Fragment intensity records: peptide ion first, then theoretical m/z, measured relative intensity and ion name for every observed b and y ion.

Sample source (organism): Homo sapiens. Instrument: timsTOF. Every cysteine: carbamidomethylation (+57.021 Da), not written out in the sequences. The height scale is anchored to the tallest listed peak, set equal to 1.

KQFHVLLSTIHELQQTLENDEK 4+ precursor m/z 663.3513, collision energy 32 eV
433.77 : 0.648 (b7²⁺)
505.23 : 0.521 (y4)
541.29 : 0.549 (b4)
634.27 : 0.563 (y5)
747.35 : 0.451 (y6)
773.94 : 1.000 (b13²⁺)
837.97 : 0.394 (b14²⁺)
892.94 : 0.803 (y15²⁺)

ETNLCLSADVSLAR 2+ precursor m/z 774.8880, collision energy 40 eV
345.14 : 0.852 (b3)
446.27 : 0.784 (y4)
545.34 : 0.534 (y5)
618.26 : 0.545 (b5)
660.37 : 0.557 (y6)
731.34 : 0.773 (b6)
731.40 : 1.000 (y7)
818.44 : 0.898 (y8)
931.52 : 0.318 (y9)
1091.55 : 0.568 (y10)
1204.64 : 0.568 (y11)

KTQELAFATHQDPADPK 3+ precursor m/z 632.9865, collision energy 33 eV
244.17 : 1.000 (y2)
358.21 : 0.098 (b3)
430.23 : 0.165 (y4)
487.25 : 0.209 (b4)
495.77 : 0.266 (b9²⁺)
504.74 : 0.266 (y9²⁺)
527.28 : 0.354 (y5)
600.34 : 0.215 (b5)
628.33 : 0.249 (b11²⁺)
642.31 : 0.189 (y6)
671.37 : 0.141 (b6)
685.84 : 0.364 (b12²⁺)
769.88 : 0.185 (b14²⁺)
770.37 : 0.094 (y7)
770.38 : 0.481 (y14²⁺)
827.40 : 0.559 (b15²⁺)
834.40 : 0.192 (y15²⁺)
875.92 : 0.290 (b16²⁺)
884.93 : 0.337 (y16²⁺)
889.48 : 0.199 (b8)
907.43 : 0.182 (y8)
990.53 : 0.091 (b9)
1008.47 : 0.212 (y9)
1079.51 : 0.219 (y10)
1127.58 : 0.108 (b10)

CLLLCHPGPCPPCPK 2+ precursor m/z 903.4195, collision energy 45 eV
274.12 : 1.000 (b2)
387.21 : 0.884 (b3)
598.30 : 0.756 (y5)
758.33 : 0.628 (y6)
797.38 : 0.709 (b6)
1009.46 : 0.640 (y9)
1208.54 : 0.244 (b10)

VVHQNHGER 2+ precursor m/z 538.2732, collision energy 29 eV
336.20 : 0.767 (b3)
361.18 : 0.728 (y3)
498.24 : 0.175 (y4)
612.28 : 0.447 (y5)
740.34 : 0.505 (y6)
772.38 : 1.000 (b7)
877.40 : 0.330 (y7)

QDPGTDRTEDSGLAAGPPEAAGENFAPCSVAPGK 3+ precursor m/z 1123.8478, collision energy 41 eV
301.19 : 0.315 (y3)
372.22 : 0.472 (y4)
614.24 : 0.491 (b6)
722.32 : 0.629 (b14²⁺)
815.41 : 0.519 (y8)
834.88 : 0.657 (b17²⁺)
899.93 : 0.629 (y18²⁺)
928.44 : 0.389 (y19²⁺)
999.47 : 1.000 (y21²⁺)
1084.53 : 0.926 (y23²⁺)
1111.99 : 0.426 (b23²⁺)
1278.07 : 0.629 (b26²⁺)

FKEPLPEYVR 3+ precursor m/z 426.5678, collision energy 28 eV
405.21 : 0.182 (b3)
437.25 : 0.530 (y7²⁺)
437.25 : 0.371 (y3)
502.27 : 0.159 (b4)
566.29 : 0.265 (y4)
615.35 : 0.515 (b5)
663.35 : 1.000 (y5)
873.48 : 0.379 (y7)
1002.53 : 0.485 (y8)

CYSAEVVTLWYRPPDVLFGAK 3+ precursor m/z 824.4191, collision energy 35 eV
324.10 : 0.408 (b2)
411.13 : 0.660 (b3)
611.21 : 0.449 (b5)
634.39 : 0.401 (y6)
710.28 : 0.136 (b6)
724.89 : 0.742 (y12²⁺)
809.35 : 0.599 (b7)
831.95 : 0.333 (y14²⁺)
881.49 : 1.000 (y15²⁺)
931.02 : 0.551 (y16²⁺)
995.54 : 0.286 (y17²⁺)
1031.06 : 0.952 (y18²⁺)
1074.58 : 0.925 (y19²⁺)
1156.11 : 0.136 (y20²⁺)
1262.69 : 0.286 (y11)
1448.77 : 0.333 (y12)

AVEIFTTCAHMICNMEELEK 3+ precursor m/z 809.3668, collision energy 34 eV
276.16 : 0.469 (y2)
300.16 : 0.389 (b3)
413.24 : 0.160 (b4)
518.28 : 0.343 (y4)
560.31 : 0.343 (b5)
648.79 : 0.463 (y10²⁺)
752.83 : 0.526 (y12²⁺)
762.40 : 0.503 (b7)
778.37 : 0.360 (y6)
832.85 : 0.634 (y13²⁺)
883.37 : 0.606 (y14²⁺)
892.41 : 0.206 (y7)
933.90 : 1.000 (y15²⁺)
1007.43 : 0.749 (y16²⁺)
1063.97 : 0.371 (y17²⁺)
1128.49 : 0.520 (y18²⁺)
1165.52 : 0.309 (y9)
1296.56 : 0.114 (y10)

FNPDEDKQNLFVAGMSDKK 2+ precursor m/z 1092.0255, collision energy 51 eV
835.43 : 1.000 (y8)
974.42 : 0.927 (b8)
982.50 : 0.317 (y9)
1095.59 : 0.756 (y10)
1348.62 : 0.683 (b11)

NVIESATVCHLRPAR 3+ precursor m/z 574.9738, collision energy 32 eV
343.21 : 0.170 (y3)
375.23 : 0.215 (y6²⁺)
455.25 : 0.076 (y7²⁺)
456.25 : 0.074 (b4)
499.31 : 0.181 (y4)
504.78 : 0.127 (y8²⁺)
555.30 : 0.145 (y9²⁺)
590.82 : 0.303 (y10²⁺)
614.31 : 0.235 (b6)
634.34 : 0.615 (y11²⁺)
690.86 : 0.365 (b12²⁺)
698.86 : 0.246 (y12²⁺)
749.45 : 0.071 (y6)
755.40 : 1.000 (y13²⁺)
909.48 : 0.246 (y7)

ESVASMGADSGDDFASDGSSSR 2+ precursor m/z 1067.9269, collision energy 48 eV
493.24 : 0.937 (y5)
605.26 : 0.304 (b6)
608.26 : 0.886 (y6)
695.30 : 0.430 (y7)
913.40 : 1.000 (y9)
1200.48 : 0.772 (y12)
1222.45 : 0.316 (b13)
1402.54 : 0.583 (y14)
1473.57 : 0.810 (y15)

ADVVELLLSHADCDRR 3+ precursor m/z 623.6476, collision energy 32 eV
286.14 : 0.419 (b3)
331.22 : 0.396 (y2)
465.20 : 0.609 (y7²⁺)
508.72 : 0.351 (y8²⁺)
514.25 : 0.236 (b5)
565.26 : 0.345 (y9²⁺)
621.80 : 1.000 (y10²⁺)
627.33 : 0.466 (b6)
678.35 : 0.655 (y11²⁺)
742.87 : 0.644 (y12²⁺)
792.40 : 0.540 (y13²⁺)
899.45 : 0.419 (y15²⁺)
1129.52 : 0.374 (y9)